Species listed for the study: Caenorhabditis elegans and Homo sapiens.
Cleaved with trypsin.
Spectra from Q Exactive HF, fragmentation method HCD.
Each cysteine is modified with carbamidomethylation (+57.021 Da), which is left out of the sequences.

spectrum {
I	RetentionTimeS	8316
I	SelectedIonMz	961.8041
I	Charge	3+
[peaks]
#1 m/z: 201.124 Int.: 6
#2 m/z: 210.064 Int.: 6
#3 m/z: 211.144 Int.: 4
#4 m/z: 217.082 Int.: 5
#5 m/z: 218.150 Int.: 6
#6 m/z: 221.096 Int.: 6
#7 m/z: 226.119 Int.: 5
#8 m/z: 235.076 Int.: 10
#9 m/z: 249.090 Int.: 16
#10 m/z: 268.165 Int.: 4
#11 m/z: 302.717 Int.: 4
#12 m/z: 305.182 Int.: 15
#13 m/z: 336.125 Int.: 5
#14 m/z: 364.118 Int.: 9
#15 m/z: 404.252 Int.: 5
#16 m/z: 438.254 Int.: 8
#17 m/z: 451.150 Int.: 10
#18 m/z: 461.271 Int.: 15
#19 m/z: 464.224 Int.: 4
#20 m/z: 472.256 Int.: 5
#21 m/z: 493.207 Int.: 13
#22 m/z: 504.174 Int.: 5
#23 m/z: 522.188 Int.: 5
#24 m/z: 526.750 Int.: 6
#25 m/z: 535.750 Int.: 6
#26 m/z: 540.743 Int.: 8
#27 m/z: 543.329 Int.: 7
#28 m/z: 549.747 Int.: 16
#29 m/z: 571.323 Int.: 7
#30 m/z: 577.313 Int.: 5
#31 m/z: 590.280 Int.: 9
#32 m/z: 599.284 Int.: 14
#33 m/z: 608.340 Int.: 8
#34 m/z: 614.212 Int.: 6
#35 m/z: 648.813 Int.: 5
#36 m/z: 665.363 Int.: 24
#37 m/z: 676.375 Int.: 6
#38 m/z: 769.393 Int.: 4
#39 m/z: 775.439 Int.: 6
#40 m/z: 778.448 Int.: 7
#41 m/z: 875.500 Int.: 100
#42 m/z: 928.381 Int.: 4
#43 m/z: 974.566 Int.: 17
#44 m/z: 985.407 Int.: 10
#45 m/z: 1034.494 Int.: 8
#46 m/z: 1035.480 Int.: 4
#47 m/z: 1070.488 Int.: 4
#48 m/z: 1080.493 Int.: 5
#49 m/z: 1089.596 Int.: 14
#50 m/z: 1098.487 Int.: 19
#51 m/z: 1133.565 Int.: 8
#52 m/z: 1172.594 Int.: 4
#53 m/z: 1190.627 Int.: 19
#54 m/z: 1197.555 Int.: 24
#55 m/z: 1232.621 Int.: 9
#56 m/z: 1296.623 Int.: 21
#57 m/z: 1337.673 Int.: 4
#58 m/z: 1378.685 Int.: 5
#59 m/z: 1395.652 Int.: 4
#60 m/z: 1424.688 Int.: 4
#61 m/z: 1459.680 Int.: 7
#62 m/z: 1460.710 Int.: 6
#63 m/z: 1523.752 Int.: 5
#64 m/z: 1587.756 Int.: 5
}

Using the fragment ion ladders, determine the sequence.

Since the precursor at m/z 961.8041 has charge 3+, its neutral mass is 2882.390 Da.

y ladder (C-terminus first), start = water + proton (19.018):
y2 218.150: +199.132 = a gap that could be A + K
y3 305.182: +87.032 = S
y4 404.252: +99.070 = V
y5 461.271: +57.019 = G
y6 608.340: +147.069 = F
y7 665.363: +57.023 = G
y8 778.448: +113.085 = L/I
y9 875.500: +97.052 = P
y10 974.566: +99.066 = V
y11 1089.596: +115.030 = D
y12 1190.627: +101.031 = T
y13 1337.673: +147.046 = M(+15.99)
y14 1424.688: +87.015 = S
y15 1587.756: +163.068 = Y
From the end of the y ladder to the whole peptide (MH+): 1295.64 = an unresolved gap

b ladder, read from the N-terminal end, beginning with a proton (1.007):
b2 249.090: +248.083 = a gap that could be M(+15.99) + T
b3 364.118: +115.028 = D
b5 522.188: +158.070 = a gap that could be A + S, or G + T
b? 928.381: +406.193 = an unresolved gap
b? 985.407: +57.026 = G
b? 1098.487: +113.080 = L/I
b? 1197.555: +99.068 = V
b? 1296.623: +99.068 = V
b? 1459.680: +163.057 = Y

These singly charged ions give only part of the sequence: <gap 248.083>D<gap 158.070><gap 406.193>GLVVYSM[Oxidation]TDVPLGFGVS<gap 199.132>. Mass does not tell L from I, so L stands for either.

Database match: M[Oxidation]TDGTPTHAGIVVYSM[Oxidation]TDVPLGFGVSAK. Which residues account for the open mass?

- M[Oxidation]T: calculated 248.083, observed 248.083
- GT: calculated 158.069, observed 158.070
- PTHA: calculated 406.196, observed 406.193
- AK: calculated 199.132, observed 199.132
Its calculated mass is 2882.383 Da, and the precursor gives 2882.390.

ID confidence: 0.99
Ion assignments: 218.150 y2 +AK; 305.182 y3 +S; 404.252 y4 +V; 461.271 y5 +G; 608.340 y6 +F; 665.363 y7 +G; 778.448 y8 +L; 875.500 y9 +P; 438.254 y9^2; 974.566 y10 +V; 1089.596 y11 +D; 1190.627 y12 +T; 1337.673 y13 +M[Oxidation]; 1424.688 y14 +S; 1587.756 y15 +Y; 249.090 b2 +M[Oxidation]T; 364.118 b3 +D; 522.188 b5 +GT; 928.381 b9; 985.407 b10 +G; 493.207 b10^2; 1098.487 b11 +I; 549.747 b11^2; 1197.555 b12 +V; 599.284 b12^2; 1296.623 b13 +V; 648.813 b13^2; 1459.680 b14 +Y; 201.124 y2-NH3; 1172.594 y23-H2O^2; 504.174 b5-H2O; 1034.494 b11-CH4SO; 1080.493 b11-H2O; 540.743 b11-H2O^2; 1133.565 b12-CH4SO; 590.280 b12-H2O^2; 1232.621 b13-CH4SO; 221.096 a2; 336.125 a3; 1070.488 a11; 211.144 internal PL; 217.082 internal TD; 235.076 internal SM[Oxidation]; 268.165 internal PLG; 451.150 internal SM[Oxidation]TD; 464.224 internal PTHAG; 472.256 internal PLGFG; 571.323 internal PLGFGV; 577.313 internal PTHAGI